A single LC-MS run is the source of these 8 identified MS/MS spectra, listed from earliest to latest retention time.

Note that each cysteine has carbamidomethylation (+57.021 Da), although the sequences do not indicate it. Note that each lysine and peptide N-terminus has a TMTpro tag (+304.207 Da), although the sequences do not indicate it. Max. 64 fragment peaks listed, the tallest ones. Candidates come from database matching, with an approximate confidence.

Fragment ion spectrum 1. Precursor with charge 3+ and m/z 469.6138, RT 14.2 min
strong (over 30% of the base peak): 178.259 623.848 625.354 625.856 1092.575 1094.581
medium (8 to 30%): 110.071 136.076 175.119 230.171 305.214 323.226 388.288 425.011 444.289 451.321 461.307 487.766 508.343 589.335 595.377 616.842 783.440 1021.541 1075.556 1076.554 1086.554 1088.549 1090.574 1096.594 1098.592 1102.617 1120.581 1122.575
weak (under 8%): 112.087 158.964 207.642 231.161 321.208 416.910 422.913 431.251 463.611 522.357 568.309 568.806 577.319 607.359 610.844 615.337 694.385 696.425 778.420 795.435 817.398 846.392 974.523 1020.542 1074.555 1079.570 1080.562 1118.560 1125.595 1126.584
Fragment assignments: 451.321 [y1 +K]; 508.343 [y2 +G]; 595.377 [y3 +S]; 696.425 [y4 +T]; 783.440 [y5 +S]; 461.307 [b1 +R]; 231.161 [b1^2]; 607.359 [b2-NH3]; 694.385 [b3-NH3]; 795.435 [b4-NH3]; 463.611 [parent-H2O^3]; 112.087 [R-NH3 immonium]; 136.076 [Y immonium]; 305.214 [intact tag]
Top hit: RYSTSGK
How sure: highly likely
Chemical formula: C49[13C]14H105N13[15N]4O18
Matched intensity: 17%

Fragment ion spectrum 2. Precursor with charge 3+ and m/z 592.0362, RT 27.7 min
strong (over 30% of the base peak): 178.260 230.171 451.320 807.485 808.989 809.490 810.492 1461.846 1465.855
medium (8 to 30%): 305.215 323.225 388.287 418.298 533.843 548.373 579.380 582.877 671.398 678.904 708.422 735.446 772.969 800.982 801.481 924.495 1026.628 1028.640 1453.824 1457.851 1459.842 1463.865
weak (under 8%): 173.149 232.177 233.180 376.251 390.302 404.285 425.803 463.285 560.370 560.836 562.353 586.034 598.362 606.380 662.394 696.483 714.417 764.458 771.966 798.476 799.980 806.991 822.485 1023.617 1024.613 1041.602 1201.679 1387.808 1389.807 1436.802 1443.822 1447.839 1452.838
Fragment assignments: 451.320 [y1 +K]; 579.380 [y2 +Q]; 708.422 [y3 +E]; 924.495 [y5 +SE]; 678.904 [y6^2 +K]; 418.298 [b1 +L]; 425.803 [b2^2 +K]; 533.843 [b4^2 +SE]; 598.362 [b5^2 +E]; 662.394 [b6^2 +Q]; 562.353 [y2-NH3]; 390.302 [a1]; 586.034 [parent-H2O^3]; 305.215 [intact tag]
Top hit: LKSEEQK
How sure: highly likely
Chemical formula: C60[13C]21H139N13[15N]6O23
Matched intensity: 17%

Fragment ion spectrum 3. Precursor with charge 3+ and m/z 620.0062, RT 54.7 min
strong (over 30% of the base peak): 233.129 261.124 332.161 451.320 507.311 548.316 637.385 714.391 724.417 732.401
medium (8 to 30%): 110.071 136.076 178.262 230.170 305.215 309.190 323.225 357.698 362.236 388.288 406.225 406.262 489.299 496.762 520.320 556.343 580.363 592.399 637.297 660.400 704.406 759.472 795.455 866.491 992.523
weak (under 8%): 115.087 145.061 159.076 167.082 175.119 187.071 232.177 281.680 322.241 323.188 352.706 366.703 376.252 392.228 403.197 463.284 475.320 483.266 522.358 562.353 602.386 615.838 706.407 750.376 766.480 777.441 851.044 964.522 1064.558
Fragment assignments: 451.320 [y1 +K]; 580.363 [y2 +E]; 637.385 [y3 +G]; 724.417 [y4 +S]; 795.455 [y5 +A]; 866.491 [y6 +A]; 362.236 [b1 +G]; 548.316 [b2 +W]; 732.401 [b4 +PS]; 992.523 [b6 +PY]; 562.353 [y2-H2O]; 281.680 [y2-H2O^2]; 706.407 [y4-H2O]; 777.441 [y5-H2O]; 714.391 [b4-H2O]; 520.320 [a2]; 704.406 [a4]; 964.522 [a6]; 145.061 [int. SG]; 159.076 [int. AS]; 187.071 [int. GE]; 233.129 [int. PY-CO]; 261.124 [int. PY]; 332.161 [int. PYA]; 403.197 [int. PYAA]; 136.076 [Y immonium]; 305.215 [intact tag]
Top hit: GWPSPYAASGEK
How sure: almost certain
Chemical formula: C73[13C]14H130N16[15N]4O24
Matched intensity: 66%

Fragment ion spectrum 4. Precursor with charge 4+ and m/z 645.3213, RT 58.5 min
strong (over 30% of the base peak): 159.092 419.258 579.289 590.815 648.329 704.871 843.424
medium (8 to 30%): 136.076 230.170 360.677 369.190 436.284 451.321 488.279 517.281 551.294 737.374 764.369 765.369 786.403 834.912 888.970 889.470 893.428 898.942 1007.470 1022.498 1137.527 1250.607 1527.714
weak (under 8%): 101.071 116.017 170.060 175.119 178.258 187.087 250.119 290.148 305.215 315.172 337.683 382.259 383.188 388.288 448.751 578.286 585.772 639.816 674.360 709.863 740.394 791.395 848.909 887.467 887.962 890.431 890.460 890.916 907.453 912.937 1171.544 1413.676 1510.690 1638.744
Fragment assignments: 451.321 [y1 +K]; 740.394 [y3 +CE]; 448.751 [y4^2 +R]; 517.281 [y5^2 +H]; 590.815 [y6^2 +F]; 648.329 [y7^2 +D]; 704.871 [y8^2 +L]; 786.403 [y9^2 +Y]; 843.424 [y10^2 +N]; 907.453 [y11^2 +Q]; 419.258 [b1 +N]; 579.289 [b2 +C]; 765.369 [b3 +W]; 893.428 [b4 +Q]; 1007.470 [b5 +N]; 639.816 [y7-NH3^2]; 834.912 [y10-NH3^2]; 898.942 [y11-NH3^2]; 1527.714 [b9-H2O]; 551.294 [a2]; 737.374 [a3]; 101.071 [Q immonium]; 136.076 [Y immonium]; 159.092 [W immonium]; 305.215 [intact tag]
Top hit: NCWQNYLDFHRCEK
How sure: almost certain
Chemical formula: C101[13C]14H170N28[15N]4O31S2
Matched intensity: 70%

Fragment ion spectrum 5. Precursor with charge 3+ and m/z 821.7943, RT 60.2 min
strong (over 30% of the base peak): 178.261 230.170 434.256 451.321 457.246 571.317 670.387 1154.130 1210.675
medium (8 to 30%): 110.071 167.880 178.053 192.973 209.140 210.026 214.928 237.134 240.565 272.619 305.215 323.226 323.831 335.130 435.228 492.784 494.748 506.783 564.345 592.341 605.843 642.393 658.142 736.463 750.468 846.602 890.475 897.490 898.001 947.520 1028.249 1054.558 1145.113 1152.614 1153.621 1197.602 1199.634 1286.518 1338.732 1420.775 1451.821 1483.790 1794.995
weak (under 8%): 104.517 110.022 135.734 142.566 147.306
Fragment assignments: 451.321 [y1 +K]; 736.463 [y3 +RE]; 1210.675 [y7]; 605.843 [y7^2]; 1338.732 [y8 +Q]; 1451.821 [y9 +L]; 897.490 [y12^2 +WGV]; 434.256 [b1 +E]; 571.317 [b2 +H]; 670.387 [b3 +V]; 457.246 [b5^2 +WG]; 506.783 [b6^2 +V]; 642.393 [a3]; 110.071 [H immonium]; 305.215 [intact tag]
Top hit: EHVWGVLQPVYDREK
How sure: almost certain
Chemical formula: C101[13C]14H177N25[15N]4O30
Matched intensity: 37%

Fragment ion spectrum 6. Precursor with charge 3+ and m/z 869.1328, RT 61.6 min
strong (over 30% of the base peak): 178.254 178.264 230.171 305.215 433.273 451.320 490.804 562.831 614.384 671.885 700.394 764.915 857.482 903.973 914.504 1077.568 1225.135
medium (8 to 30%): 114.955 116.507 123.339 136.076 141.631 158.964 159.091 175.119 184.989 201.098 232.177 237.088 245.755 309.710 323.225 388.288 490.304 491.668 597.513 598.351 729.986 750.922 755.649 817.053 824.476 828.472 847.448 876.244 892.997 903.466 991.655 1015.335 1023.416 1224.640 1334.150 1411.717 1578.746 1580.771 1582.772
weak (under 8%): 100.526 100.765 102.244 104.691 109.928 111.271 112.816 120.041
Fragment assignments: 451.320 [y1 +K]; 614.384 [y2 +Y]; 857.482 [y4 +GW]; 914.504 [y5 +G]; 1077.568 [y6 +Y]; 433.273 [b1 +Q]; 490.804 [b3^2 +KD]; 562.831 [b5^2 +GS]; 598.351 [b6^2 +A]; 671.885 [b7^2 +F]; 700.394 [b8^2 +G]; 764.915 [b9^2 +E]; 903.466 [b12^2 +YGG]; 136.076 [Y immonium]; 159.091 [W immonium]; 305.215 [intact tag]; 903.973 [b12^2 M+1]
Top hit: QKDGSAFGEYGGWYK
How sure: almost certain
Chemical formula: C102[13C]21H180N22[15N]6O33
Matched intensity: 45%

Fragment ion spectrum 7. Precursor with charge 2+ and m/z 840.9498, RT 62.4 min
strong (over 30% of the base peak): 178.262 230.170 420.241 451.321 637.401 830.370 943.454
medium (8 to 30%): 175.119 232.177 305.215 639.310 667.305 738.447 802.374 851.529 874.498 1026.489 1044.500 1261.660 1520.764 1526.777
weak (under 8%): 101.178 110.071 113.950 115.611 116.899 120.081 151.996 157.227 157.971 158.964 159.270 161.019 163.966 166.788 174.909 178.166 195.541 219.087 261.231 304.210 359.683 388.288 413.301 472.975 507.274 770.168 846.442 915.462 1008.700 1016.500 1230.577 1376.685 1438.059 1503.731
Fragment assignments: 451.321 [y1 +K]; 637.401 [y2 +W]; 738.447 [y3 +T]; 851.529 [y4 +L]; 1261.660 [y7 +SCY]; 420.241 [b1 +D]; 507.274 [b2 +S]; 667.305 [b3 +C]; 830.370 [b4 +Y]; 943.454 [b5 +L]; 1044.500 [b6 +T]; 1230.577 [b7 +W]; 1026.489 [b6-H2O]; 639.310 [a3]; 802.374 [a4]; 915.462 [a5]; 1016.500 [a6]; 305.215 [intact tag]
Top hit: DSCYLTWK
How sure: almost certain
Chemical formula: C64[13C]14H119N13[15N]4O21S
Matched intensity: 50%

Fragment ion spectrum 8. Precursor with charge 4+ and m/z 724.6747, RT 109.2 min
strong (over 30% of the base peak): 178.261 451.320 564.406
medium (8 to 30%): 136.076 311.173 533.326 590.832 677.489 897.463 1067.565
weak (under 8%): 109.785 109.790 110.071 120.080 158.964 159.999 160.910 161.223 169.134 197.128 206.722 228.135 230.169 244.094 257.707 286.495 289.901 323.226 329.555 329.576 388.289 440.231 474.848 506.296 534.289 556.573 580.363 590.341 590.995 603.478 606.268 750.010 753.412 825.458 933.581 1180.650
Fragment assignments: 451.320 [y1 +K]; 564.406 [y2 +I]; 677.489 [y3 +L]; 533.326 [b2 +EV]; 590.341 [b3 +G]; 753.412 [b4 +Y]; 897.463 [b6 +SG]; 1067.565 [b8 +IG]; 1180.650 [b9 +L]; 228.135 [int. GIG]; 311.173 [int. PVN]; 136.076 [Y immonium]
Top hit: EVGYSGIGLLLNEAPVNTSLIK
How sure: highly likely
Chemical formula: C119[13C]14H221N27[15N]4O39
Matched intensity: 39%

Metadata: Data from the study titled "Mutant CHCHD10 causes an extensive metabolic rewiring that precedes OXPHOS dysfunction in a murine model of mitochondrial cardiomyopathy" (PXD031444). The sample analysed here came from Mus musculus. The sample: material: heart. Protease: trypsin. Instrument = Orbitrap Fusion Lumos; fragmentation = HCD.